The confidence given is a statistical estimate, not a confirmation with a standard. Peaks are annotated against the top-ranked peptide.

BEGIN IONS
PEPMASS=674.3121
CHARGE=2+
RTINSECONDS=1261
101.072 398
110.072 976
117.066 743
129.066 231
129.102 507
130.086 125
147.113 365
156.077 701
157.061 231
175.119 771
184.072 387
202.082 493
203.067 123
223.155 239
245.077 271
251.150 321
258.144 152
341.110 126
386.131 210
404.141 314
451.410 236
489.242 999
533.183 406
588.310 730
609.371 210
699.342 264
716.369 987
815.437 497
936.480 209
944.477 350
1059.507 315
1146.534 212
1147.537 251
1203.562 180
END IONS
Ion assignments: 175.119 = y1; 489.242 = y4; 588.310 = y5; 716.369 = y6; 815.437 = y7; 944.477 = y8; 1059.507 = y9; 1146.534 = y10; 1203.562 = y11; 202.082 = b2; 404.141 = b4; 533.183 = b5; 699.342 = y6-NH3; 184.072 = b2-H2O; 386.131 = b4-H2O; 117.066 = a1; 203.067 = internal SD; 245.077 = internal DE; 101.072 = Imm-Q; 1147.537 = y10 13C
Leading candidate: [+57.0215]-SGSDEVQVGQER
Conf.: 90%
Not ruled out: nothing close
Elemental formula: C52H86N18O24 | Precursor mass error: +2.5 ppm | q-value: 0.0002 | Protein match: Complement C3 (C3, A0A9L0RG95) | Protein's organism: Equus caballus | Measured neutral mass: 1346.610 Da | Order not fixed by the main ion series: G9-E11

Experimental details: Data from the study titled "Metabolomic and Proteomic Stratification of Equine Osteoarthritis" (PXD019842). The sample comes from Equus caballus. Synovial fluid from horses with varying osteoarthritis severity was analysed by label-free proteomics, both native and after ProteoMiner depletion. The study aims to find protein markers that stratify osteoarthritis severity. Experimental condition: material: synovial fluid; extract: native (no depletion). Protease: trypsin. The instrument in this experiment was Q Exactive.